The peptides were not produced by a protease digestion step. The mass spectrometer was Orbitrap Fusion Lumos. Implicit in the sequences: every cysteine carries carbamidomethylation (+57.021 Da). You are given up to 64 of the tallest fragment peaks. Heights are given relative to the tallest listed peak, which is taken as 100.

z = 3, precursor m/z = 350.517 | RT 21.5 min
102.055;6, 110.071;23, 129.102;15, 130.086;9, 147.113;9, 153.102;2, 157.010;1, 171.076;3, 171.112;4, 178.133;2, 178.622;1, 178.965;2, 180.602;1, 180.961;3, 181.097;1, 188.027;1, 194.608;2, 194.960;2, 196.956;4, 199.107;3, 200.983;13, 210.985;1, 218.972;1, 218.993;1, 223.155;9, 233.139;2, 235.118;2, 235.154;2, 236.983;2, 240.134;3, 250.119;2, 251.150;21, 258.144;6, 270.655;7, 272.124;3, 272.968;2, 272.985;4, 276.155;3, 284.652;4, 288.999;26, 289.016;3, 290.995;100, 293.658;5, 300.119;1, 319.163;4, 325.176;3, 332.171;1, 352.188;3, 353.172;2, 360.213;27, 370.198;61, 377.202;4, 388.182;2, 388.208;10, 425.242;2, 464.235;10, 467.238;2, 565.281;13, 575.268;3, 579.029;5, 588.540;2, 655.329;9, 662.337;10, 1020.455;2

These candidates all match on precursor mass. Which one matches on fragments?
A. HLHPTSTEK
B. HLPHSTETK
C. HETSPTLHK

A fits best. Matches (b and y ions) = 10 for A, 4 for B and 1 for C.

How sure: 99%
Annotation:
  102.055 imm E
  110.071 imm H
  129.102 y(1)-H2O
  130.086 y(1)-NH3
  147.113 y(1)
  171.112 internal PT-CO
  181.097 internal PT-H2O
  194.608 b(3)²⁺
  199.107 internal PT
  223.155 a(2)
  233.139 b(2)-H2O
  235.118 internal HP
  251.150 b(2)
  258.144 y(2)-H2O
  276.155 y(2)
  284.652 b(5)-H2O²⁺
  293.658 b(5)²⁺
  360.213 a(3)
  370.198 b(3)-H2O
  377.202 y(3)
  388.208 b(3)
  464.235 y(4)
  565.281 y(5)
  655.329 b(6)-H2O
  662.337 y(6)